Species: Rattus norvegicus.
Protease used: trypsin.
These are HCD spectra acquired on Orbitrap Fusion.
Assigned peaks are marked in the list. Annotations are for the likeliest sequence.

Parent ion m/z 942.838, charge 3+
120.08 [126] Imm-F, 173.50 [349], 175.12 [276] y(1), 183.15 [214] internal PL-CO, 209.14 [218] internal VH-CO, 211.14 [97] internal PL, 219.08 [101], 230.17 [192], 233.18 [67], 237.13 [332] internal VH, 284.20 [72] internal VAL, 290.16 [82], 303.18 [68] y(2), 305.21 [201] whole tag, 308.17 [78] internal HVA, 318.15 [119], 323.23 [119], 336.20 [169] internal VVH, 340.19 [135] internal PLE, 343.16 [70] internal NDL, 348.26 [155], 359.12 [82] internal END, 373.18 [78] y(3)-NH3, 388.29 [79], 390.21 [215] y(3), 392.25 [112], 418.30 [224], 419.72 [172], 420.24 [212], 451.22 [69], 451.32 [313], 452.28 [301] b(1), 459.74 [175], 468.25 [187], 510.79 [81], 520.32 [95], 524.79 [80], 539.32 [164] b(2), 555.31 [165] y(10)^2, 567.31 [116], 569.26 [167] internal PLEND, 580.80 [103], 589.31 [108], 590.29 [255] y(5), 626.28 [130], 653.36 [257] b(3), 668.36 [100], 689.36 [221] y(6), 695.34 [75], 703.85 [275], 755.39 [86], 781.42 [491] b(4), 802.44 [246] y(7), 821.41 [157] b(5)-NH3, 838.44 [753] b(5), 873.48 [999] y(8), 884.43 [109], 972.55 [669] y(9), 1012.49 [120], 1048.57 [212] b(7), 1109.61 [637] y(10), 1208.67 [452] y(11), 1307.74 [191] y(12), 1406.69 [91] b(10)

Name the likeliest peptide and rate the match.
[TMTpro]-FSNQGPLENDLVVHVALVAESQR (0.99)

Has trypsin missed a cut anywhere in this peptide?
No, none.

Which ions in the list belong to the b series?
b1, b2, b3, b4, b5, b7 and b10.

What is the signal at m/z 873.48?
Assignment for m/z 873.48: y(8), i.e. the last 8 residues (ALVAESQR), charge 1+.

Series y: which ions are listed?
y1, y2, y3, y5, y6, y7, y8, y9, y10, y11 and y12.